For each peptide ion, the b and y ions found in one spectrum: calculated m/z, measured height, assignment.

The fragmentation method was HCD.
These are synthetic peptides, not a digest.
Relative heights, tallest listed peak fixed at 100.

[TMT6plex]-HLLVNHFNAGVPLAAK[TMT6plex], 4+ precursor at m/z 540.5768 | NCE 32
224.160 1 y2++
240.660 1 b2++
297.202 3 b3++
346.736 3 b4++
364.217 1 b7+++
364.747 7 y5++
367.229 14 b1
376.276 53 y1
402.231 8 b8+++
403.758 11 b5++
425.910 3 b9+++
444.917 2 b10+++
447.313 70 y2
472.287 58 b6++
480.313 17 b2
518.350 100 y3
545.822 26 b7++

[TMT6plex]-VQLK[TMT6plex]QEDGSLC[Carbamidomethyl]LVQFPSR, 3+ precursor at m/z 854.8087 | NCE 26
175.119 6 y1
329.239 10 b1
359.204 10 y3
457.297 3 b2
464.323 7 b4++
506.272 5 y4
528.352 7 b5++
570.381 3 b3
592.874 17 b6++
634.331 5 y5
650.387 100 b7++
678.898 4 b8++
722.414 7 b9++
733.399 5 y6
778.956 11 b10++
846.483 3 y7
858.971 10 b11++
915.513 10 b12++
965.048 9 b13++
1006.514 5 y8
1029.077 9 b14++
1053.564 3 y16++
1102.611 4 b15++
1117.594 6 y17++
1119.598 3 y9
1263.651 19 y11
1378.678 3 y12

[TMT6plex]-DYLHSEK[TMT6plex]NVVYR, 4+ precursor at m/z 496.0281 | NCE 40
175.119 33 y1
338.182 8 y2
345.197 75 b1
379.705 11 b4++
423.221 7 b5++
437.251 13 y3
444.583 4 b7+++
454.256 6 y9+++
482.598 12 b8+++
487.743 2 b6++
504.314 15 y6++
508.260 100 b2
515.621 4 b9+++
536.319 6 y4
546.305 1 y11+++
568.835 17 y7++
602.998 1 b11+++
612.351 80 y8++
621.345 71 b3
650.362 10 y5
666.372 2 b7++
680.880 14 y9++
723.393 1 b8++
737.422 2 y10++
758.403 2 b4

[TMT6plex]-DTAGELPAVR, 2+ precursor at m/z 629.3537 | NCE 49
175.119 100 y1
274.187 7 y2
345.197 52 b1
442.277 28 y4
446.245 31 b2
517.282 30 b3
555.361 19 y5
574.303 58 b4
703.346 86 b5
741.425 3 y7
812.462 3 y8
816.430 17 b6
913.510 11 y9

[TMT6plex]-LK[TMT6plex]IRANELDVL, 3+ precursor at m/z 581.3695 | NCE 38
132.102 11 y1
231.170 5 y2
485.352 2 b4++
642.414 11 b7++
698.956 5 b8++
756.469 100 b9++
806.003 3 b10++

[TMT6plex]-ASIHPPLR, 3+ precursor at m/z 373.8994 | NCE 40
175.119 82 y1
193.132 7 y3++
241.658 10 y4++
288.203 12 y2
319.695 1 b4++
385.256 89 y3
388.239 100 b2
482.309 74 y4
501.323 12 b3
619.367 3 y5
638.382 3 b4

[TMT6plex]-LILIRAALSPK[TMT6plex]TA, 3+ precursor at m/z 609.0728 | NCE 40
191.103 11 y2
323.210 6 y4++
343.254 50 b1
419.807 33 b5++
455.326 11 b6++
456.338 56 b2
490.845 11 b7++
547.387 6 b8++
548.361 17 y3
569.422 78 b3
572.356 6 y9++
590.903 17 b9++
628.898 6 y10++
645.413 100 y4
682.506 28 b4
685.440 11 y11++
732.445 61 y5
741.982 33 y12++
845.529 22 y6
916.567 17 y7
987.604 17 y8
1180.798 17 b9

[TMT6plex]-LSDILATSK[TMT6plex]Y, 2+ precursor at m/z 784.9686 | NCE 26
343.254 28 b1
430.286 14 b2
539.339 5 y2
545.313 100 b3
626.371 19 y3
658.397 32 b4
694.432 76 b9++
727.419 27 y4
771.481 45 b5
798.456 49 y5
842.518 25 b6
911.540 38 y6
943.566 13 b7
1024.624 89 y7
1139.651 14 y8
1226.683 39 y9

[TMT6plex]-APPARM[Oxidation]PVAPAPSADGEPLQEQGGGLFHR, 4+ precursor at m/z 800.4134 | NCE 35
175.119 20 y1
301.207 38 b1
312.178 13 y2
361.729 3 b5++
372.201 2 y7++
398.260 2 b2
435.247 3 b6++
436.230 2 y8++
459.246 12 y3
500.752 1 y9++
533.307 9 b8++
547.266 4 y15+++
564.781 5 y10++
566.350 1 b4
568.826 33 b9++
572.330 3 y4
617.352 4 b10++
629.352 6 y5
652.871 100 b11++
669.849 32 y12++
686.373 14 y6
701.397 1 b12++
722.451 2 b5
743.395 57 y7
744.913 15 b13++
762.881 1 y14++
780.432 11 b14++
837.945 19 b15++
866.456 19 b16++
869.486 1 b6
871.453 44 y8
930.977 71 b17++
979.504 3 b18++
983.474 7 y19++
1000.496 55 y9
1036.046 6 b19++
1065.608 2 b8
1100.075 1 b20++
1128.554 39 y10
1136.645 5 b9
1164.596 3 b21++
1165.580 1 y23++
1241.639 13 y11
1304.735 3 b11
1338.691 31 y12
1524.755 2 y14
1639.782 2 y15

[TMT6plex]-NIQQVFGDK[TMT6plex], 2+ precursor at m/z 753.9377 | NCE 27
344.213 34 b1
376.276 100 y1
457.297 36 b2
491.303 8 y2
548.324 24 y3
585.356 24 b3
695.393 31 y4
713.414 24 b4
794.461 16 y5
812.483 27 b5
922.520 9 y6
959.551 7 b6
1050.578 8 y7
1131.600 12 b8
1163.662 3 y8

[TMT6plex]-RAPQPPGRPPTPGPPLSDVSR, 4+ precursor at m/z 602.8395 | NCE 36
175.119 22 y1
193.639 4 b1++
229.158 4 b2++
262.151 3 y2
277.684 8 b3++
341.714 27 b4++
361.219 56 y3
363.887 3 b8+++
386.271 3 b1
387.211 4 y7++
390.240 10 b5++
435.738 28 y8++
457.308 2 b2
462.272 11 b11+++
467.277 2 b7++
476.246 2 y4
494.623 1 b12+++
512.775 9 y10++
513.630 31 b13+++
545.328 6 b8++
545.981 14 b14+++
554.361 9 b3
563.278 11 y5
576.313 11 y17+++
578.332 6 b15+++
616.026 11 b16+++
645.037 6 b17+++
660.351 6 y13++
676.362 9 y6
682.420 6 b4
683.379 100 b18+++
692.904 10 b11++
716.402 10 b19+++
741.431 1 b12++
745.413 9 b20+++
766.913 4 y15++
769.941 33 b13++
773.415 39 y7
815.439 33 y16++
863.965 52 y17++
870.468 13 y8
923.536 1 b16++
927.489 13 y9
976.521 6 y19++
1012.040 2 y20++
1024.542 35 y10
1222.643 1 y12
1319.695 4 y13

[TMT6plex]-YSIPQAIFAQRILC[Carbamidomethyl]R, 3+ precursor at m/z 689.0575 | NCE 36
175.119 36 y1
393.234 14 b1
448.234 7 y3
480.266 36 b2
561.318 14 y4
593.350 100 b3
690.402 50 b4
736.911 50 y12++
752.927 7 b11++
793.453 7 y13++
818.461 21 b5
836.969 29 y14++
866.011 7 b13++
889.498 43 b6
946.027 14 b14++
1002.582 14 b7

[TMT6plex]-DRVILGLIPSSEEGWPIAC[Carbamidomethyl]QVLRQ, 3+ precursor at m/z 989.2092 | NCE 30
303.178 4 y2
416.262 7 y3
442.282 3 b6++
498.824 19 b7++
515.330 5 y4
542.800 27 y9++
555.366 57 b8++
635.840 5 y10++
647.408 6 b10++
690.924 4 b11++
755.446 9 b12++
803.419 9 y6
819.967 25 b13++
848.478 53 b14++
874.456 20 y7
928.952 13 y16++
941.517 48 b15++
987.540 7 y8
990.044 13 b16++
996.640 13 b7
1046.586 6 b17++
1084.593 100 y9
1109.724 35 b8
1270.672 5 y10
1327.694 13 y11
1456.737 5 y12
1856.896 10 y16
1882.027 4 b15

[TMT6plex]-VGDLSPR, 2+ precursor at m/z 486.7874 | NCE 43
175.119 24 y1
272.172 18 y2
329.239 12 b1
359.204 7 y3
386.260 11 b2
472.288 99 y4
501.287 100 b3
587.315 3 y5
614.371 20 b4
644.336 8 y6
701.403 13 b5